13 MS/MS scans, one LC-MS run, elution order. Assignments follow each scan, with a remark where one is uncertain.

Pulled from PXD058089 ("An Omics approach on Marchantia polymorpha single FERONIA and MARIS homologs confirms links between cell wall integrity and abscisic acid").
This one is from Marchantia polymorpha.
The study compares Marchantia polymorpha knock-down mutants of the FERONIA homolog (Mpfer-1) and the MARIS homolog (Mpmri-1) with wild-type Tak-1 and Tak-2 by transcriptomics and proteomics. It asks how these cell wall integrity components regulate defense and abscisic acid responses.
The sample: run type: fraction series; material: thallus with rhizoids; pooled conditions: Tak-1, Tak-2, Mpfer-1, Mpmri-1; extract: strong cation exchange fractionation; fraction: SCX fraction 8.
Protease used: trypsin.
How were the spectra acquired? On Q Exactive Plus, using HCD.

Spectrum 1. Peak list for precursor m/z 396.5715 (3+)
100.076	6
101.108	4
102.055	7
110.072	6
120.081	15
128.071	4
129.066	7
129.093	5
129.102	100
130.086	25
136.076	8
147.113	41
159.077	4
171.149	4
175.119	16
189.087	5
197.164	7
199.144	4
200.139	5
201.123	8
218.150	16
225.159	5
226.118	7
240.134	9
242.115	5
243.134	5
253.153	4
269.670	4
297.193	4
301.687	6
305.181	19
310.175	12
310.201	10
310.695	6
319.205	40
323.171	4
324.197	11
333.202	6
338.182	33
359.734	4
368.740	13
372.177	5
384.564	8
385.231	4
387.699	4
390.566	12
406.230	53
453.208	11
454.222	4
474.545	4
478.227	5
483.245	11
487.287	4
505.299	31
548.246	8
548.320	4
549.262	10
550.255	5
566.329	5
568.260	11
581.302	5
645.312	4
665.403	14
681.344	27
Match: EKKPTVVTSAK
Confidence: 95%
Also possible: none found
Precursor error: +0.4 ppm
Bonds covered: 5 of 10
Organism: Marchantia polymorpha
Precursor neutral mass: 1186.693 Da
Stretches of unproven order: E1-V6
Explained peaks: 101.108 [immonium K] | 102.055 [a1] | 129.102 [y1-H2O] | 130.086 [y1-NH3] | 147.113 [y1] | 200.139 [y2-H2O] | 201.123 [y2-NH3] | 218.150 [y2] | 240.134 [b2-H2O] | 253.153 [y5++] | 305.181 [y3] | 333.202 [b6-H2O++] | 390.566 [precursor-H2O+++] | 406.230 [y4] | 487.287 [y5-H2O] | 505.299 [y5] | 566.329 [b5-H2O] | 665.403 [b6-H2O]

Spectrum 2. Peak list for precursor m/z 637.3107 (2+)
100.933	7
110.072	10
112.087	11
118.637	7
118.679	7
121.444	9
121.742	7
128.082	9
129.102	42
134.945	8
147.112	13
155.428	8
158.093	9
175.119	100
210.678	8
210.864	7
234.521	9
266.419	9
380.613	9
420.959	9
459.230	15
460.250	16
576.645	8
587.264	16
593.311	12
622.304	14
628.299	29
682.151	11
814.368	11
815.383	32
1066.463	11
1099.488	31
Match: SSAGRPEELGDR
Confidence: 75%
Also possible: none found
Precursor neutral mass: 1272.607 Da
Explained peaks: 112.087 [immonium R-NH3] | 158.093 [y1-NH3] | 175.119 [y1] | 459.230 [b5] | 460.250 [y4] | 628.299 [precursor-H2O++] | 814.368 [b8] | 815.383 [y7]

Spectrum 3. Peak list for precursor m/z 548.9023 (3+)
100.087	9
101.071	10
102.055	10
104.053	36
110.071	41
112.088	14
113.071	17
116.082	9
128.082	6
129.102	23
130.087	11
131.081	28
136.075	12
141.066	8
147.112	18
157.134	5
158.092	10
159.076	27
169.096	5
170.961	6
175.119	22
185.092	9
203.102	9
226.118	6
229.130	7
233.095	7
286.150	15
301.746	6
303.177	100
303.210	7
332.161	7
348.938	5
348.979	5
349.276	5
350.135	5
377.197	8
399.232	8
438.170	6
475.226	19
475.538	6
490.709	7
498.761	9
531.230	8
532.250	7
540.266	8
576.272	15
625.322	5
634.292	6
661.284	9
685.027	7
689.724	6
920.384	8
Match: none found
Precursor neutral mass: 1643.685 Da

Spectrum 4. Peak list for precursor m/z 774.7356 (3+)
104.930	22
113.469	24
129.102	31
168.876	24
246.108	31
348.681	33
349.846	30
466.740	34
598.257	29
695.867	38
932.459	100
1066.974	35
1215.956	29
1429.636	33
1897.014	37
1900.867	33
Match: SSAIEESPKPVHKPAGPTSSSTK
Confidence: 60%
Also possible: none found
Precursor neutral mass: 2321.185 Da
Explained peaks: 129.102 [y1-H2O] | 246.108 [b3] | 466.740 [y10++] | 695.867 [b13++] | 932.459 [y10]

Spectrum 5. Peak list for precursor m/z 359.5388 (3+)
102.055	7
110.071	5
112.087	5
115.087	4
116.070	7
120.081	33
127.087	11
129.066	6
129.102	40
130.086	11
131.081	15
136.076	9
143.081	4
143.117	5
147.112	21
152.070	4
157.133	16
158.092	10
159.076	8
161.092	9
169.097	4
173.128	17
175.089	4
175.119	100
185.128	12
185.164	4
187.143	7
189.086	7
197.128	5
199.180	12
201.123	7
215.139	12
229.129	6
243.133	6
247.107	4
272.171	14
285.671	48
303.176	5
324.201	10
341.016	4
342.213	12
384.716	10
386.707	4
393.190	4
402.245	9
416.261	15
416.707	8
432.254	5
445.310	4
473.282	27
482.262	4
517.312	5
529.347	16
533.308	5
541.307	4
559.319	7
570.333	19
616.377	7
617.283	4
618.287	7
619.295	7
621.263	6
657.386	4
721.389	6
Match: ILEEM[Oxidation]GLKK
Confidence: 55%
Also possible: none found
Precursor neutral mass: 1075.595 Da
Explained peaks: 102.055 [immonium E] | 129.102 [y1-H2O] | 130.086 [y1-NH3] | 147.112 [y1] | 199.180 [a2] | 416.707 [y7-H2O++] | 445.310 [y4] | 482.262 [y8++] | 721.389 [y6]

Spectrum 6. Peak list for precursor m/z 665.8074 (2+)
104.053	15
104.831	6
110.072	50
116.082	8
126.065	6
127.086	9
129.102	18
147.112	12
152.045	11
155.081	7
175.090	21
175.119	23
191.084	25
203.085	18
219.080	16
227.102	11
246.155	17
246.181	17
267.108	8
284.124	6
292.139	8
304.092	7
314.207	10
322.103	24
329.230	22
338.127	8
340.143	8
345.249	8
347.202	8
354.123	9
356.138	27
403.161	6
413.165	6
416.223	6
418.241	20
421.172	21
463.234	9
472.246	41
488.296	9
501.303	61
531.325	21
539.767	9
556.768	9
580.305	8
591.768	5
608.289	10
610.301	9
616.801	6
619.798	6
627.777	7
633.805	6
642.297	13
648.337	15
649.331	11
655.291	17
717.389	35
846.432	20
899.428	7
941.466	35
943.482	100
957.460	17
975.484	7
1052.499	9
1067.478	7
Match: unknown
Precursor neutral mass: 1329.600 Da

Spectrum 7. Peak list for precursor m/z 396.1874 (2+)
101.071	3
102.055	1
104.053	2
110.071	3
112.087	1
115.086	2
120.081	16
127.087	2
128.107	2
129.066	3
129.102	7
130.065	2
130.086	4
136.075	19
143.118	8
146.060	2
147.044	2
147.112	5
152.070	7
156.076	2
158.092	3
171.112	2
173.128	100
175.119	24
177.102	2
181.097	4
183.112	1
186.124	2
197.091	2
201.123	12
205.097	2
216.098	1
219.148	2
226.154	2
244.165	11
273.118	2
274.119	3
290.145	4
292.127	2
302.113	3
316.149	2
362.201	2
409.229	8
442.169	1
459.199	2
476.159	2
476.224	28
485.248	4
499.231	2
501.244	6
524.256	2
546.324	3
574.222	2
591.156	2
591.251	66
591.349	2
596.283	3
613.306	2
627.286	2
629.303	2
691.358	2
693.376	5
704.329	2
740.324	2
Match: not identified
Precursor neutral mass: 790.360 Da

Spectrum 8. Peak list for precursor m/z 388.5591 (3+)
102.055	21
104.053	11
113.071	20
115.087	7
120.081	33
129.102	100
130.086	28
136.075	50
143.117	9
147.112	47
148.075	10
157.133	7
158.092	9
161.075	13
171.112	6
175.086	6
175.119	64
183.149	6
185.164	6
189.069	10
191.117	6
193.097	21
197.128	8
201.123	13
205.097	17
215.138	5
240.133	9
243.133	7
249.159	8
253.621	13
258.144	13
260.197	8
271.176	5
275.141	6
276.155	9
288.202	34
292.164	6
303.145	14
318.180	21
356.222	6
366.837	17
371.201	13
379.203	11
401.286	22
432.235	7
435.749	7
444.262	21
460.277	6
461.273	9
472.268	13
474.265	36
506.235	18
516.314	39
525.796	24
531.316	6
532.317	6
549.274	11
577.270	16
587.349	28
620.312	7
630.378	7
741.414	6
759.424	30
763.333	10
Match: LYKEQELLK
Confidence: 95%
Also possible: none found
Precursor error: -3.7 ppm
Bonds covered: 6 of 8
Organism: Marchantia polymorpha
Precursor neutral mass: 1162.655 Da
Stretches of unproven order: Q5-L7
Explained peaks: 102.055 [immonium E] | 129.102 [y1-H2O] | 130.086 [y1-NH3] | 136.075 [immonium Y] | 147.112 [y1] | 249.159 [a2] | 260.197 [y2] | 435.749 [y7-NH3++] | 444.262 [y7++] | 525.796 [y8++] | 630.378 [y5] | 741.414 [y6-H2O] | 759.424 [y6]

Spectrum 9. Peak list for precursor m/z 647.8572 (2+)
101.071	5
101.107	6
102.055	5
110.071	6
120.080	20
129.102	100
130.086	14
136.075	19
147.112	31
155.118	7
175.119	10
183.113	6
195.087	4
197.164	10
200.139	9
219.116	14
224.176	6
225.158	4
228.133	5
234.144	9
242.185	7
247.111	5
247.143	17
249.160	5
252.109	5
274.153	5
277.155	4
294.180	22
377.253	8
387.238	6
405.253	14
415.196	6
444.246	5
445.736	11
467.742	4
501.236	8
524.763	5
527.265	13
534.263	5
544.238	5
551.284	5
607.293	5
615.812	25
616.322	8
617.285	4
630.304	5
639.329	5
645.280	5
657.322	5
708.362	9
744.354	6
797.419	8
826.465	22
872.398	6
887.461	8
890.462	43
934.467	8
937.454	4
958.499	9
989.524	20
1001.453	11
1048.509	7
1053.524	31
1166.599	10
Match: KIYPAM[Oxidation]VELSK
Confidence: 99%
Also possible: none found
Precursor error: -0.3 ppm
Bonds covered: 5 of 10
Precursor neutral mass: 1293.700 Da
Stretches of unproven order: P4-L9
Explained peaks: 101.107 [a1] | 102.055 [immonium E] | 129.102 [y1-H2O] | 130.086 [y1-NH3] | 136.075 [immonium Y] | 147.112 [y1] | 224.176 [b2-H2O] | 225.158 [b2-NH3] | 234.144 [y2] | 242.185 [b2] | 377.253 [a3] | 387.238 [b3-H2O] | 405.253 [b3] | 415.196 [internal PAM[Oxidation]V] | 445.736 [y8++] | 527.265 [y9++] | 544.238 [internal PAM[Oxidation]VE] | 657.322 [internal PAM[Oxidation]VEL] | 826.465 [y8-CH4SO] | 890.462 [y8] | 989.524 [y9-CH4SO] | 1053.524 [y9] | 1166.599 [y10]

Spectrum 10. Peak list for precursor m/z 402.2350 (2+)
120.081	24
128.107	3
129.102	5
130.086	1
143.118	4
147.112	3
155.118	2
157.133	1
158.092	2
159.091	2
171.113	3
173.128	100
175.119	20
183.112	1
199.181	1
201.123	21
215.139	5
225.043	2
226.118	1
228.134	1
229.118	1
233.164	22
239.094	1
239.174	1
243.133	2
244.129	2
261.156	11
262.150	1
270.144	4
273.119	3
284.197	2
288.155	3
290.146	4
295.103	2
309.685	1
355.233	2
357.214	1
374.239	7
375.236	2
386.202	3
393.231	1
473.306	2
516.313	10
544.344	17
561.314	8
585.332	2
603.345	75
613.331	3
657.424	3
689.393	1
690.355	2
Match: SLSILDR
Confidence: 35%
Also possible: none found
Precursor neutral mass: 802.455 Da
Explained peaks: 158.092 [y1-NH3] | 173.128 [a2] | 175.119 [y1] | 183.112 [b2-H2O] | 201.123 [b2] | 229.118 [internal LD] | 270.144 [b3-H2O] | 273.119 [y2-NH3] | 288.155 [b3] | 290.146 [y2] | 386.202 [y3-NH3] | 393.231 [precursor-H2O++] | 516.313 [y4] | 585.332 [y5-H2O] | 603.345 [y5]
Likely also present: FIAVLNK (2+), giving 147.112 [y1] | 261.156 [y2] | 374.239 [y3] | 473.306 [y4] | 544.344 [y5] | 657.424 [y6]

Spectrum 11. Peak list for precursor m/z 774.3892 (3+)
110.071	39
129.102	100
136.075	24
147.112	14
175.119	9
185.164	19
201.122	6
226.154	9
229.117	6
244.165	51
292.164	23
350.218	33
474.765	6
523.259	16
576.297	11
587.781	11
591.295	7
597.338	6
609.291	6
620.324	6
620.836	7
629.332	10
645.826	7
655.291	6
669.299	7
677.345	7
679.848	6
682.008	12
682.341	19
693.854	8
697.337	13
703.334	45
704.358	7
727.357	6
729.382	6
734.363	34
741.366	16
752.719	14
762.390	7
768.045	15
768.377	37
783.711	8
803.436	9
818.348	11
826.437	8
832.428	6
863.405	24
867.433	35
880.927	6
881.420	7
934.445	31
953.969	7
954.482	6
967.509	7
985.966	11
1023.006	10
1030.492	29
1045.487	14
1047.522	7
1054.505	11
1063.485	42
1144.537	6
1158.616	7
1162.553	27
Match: unknown
Precursor neutral mass: 2320.146 Da

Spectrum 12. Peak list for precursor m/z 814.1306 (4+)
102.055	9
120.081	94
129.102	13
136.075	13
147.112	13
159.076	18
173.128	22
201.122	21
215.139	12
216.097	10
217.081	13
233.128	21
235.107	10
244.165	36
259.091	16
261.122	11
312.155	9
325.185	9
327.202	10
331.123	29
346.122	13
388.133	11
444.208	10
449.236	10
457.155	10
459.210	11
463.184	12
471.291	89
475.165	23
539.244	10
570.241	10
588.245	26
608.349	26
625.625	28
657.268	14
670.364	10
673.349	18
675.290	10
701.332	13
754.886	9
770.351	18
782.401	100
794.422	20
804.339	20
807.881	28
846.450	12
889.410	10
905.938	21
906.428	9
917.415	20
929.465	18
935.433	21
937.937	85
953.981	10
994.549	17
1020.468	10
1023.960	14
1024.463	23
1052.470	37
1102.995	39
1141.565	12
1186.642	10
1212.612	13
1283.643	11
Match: none found
Precursor neutral mass: 3252.493 Da

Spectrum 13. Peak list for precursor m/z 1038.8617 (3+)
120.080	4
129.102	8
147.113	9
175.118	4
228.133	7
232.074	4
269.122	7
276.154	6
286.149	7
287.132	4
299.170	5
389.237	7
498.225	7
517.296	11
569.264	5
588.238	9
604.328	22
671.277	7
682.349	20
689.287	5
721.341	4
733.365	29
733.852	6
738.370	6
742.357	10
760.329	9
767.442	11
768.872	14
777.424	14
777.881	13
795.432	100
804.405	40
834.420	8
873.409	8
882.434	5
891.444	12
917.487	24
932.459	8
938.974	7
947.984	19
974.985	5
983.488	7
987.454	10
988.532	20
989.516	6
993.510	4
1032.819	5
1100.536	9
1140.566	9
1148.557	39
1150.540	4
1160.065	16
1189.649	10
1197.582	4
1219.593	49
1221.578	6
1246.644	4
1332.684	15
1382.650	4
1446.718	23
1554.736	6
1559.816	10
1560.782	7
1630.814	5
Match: none found
Precursor neutral mass: 3113.563 Da